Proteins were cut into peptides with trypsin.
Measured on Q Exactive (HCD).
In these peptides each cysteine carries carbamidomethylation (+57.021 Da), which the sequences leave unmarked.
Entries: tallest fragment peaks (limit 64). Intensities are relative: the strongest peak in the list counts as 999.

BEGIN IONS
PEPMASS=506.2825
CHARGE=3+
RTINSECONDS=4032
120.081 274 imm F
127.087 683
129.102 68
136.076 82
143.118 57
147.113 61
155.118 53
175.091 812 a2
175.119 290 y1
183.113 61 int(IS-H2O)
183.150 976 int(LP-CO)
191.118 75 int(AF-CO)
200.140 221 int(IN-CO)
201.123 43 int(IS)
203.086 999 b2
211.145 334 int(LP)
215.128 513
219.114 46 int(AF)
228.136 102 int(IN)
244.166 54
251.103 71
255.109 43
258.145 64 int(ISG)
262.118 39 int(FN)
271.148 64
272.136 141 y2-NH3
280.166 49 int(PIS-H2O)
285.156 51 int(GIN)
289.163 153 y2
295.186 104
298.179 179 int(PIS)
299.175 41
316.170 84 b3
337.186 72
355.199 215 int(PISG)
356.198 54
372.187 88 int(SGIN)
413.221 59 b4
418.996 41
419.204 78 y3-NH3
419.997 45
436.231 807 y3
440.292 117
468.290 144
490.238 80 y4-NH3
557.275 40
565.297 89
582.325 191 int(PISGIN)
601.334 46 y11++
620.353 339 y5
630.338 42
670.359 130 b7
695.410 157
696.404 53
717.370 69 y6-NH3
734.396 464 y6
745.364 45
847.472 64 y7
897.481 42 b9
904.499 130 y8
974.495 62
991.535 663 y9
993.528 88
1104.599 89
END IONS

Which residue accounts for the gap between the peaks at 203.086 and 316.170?
A residue mass of 113.084, that of leucine or isoleucine (L/I), matches the observed gap of 113.084.

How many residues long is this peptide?
14 residues long.

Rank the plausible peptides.
AMLPISGINIAFNR
Reliability: 99%

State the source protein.
Probable UDP-arabinopyranose mutase 5 (RGP5, Q9FFD2, Arabidopsis thaliana), residues 200 to 213; number of other genes with the same peptide: 1.

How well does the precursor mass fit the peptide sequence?
Error in ppm: +1.6 (calculated m/z 506.2817).

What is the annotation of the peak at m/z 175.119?
That peak, m/z 175.119, is y1: the last residue (R), charge 1+.

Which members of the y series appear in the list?
y1, y2, y3, y5, y6, y7, y8, y9 and y11.